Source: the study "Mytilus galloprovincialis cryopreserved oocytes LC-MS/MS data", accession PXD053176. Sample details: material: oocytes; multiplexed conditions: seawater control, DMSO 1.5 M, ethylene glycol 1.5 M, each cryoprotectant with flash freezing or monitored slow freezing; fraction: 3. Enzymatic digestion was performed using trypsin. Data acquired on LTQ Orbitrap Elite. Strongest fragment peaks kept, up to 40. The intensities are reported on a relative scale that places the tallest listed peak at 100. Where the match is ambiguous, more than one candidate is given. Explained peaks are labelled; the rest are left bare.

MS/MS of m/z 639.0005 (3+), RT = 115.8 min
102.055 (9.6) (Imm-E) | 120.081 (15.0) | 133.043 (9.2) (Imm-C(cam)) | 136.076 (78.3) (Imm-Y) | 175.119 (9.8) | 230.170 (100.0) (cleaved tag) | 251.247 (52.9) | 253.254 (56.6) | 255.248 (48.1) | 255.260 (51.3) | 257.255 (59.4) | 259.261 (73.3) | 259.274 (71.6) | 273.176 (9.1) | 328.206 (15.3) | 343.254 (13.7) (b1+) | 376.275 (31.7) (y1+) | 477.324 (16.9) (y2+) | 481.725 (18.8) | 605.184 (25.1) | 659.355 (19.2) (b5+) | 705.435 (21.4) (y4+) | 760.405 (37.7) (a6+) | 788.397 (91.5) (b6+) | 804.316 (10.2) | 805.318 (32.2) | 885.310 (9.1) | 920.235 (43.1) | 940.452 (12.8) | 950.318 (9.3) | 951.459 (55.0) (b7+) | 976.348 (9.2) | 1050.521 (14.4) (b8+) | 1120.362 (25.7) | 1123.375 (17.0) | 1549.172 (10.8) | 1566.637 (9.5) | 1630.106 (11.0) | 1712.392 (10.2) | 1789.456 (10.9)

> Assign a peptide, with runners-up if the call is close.
(tmt)-LSDGGEYVC(cam)EVTK(tmt) [0.99]

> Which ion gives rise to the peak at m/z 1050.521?
m/z 1050.521 is due to b8+, that is, the first 8 residues (LSDGGEYV), charge 1+.

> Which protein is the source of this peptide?
Obscurin-RhoGEF (MGAL_10B050380, A0A8B6D3Z8), residues 2021 to 2033.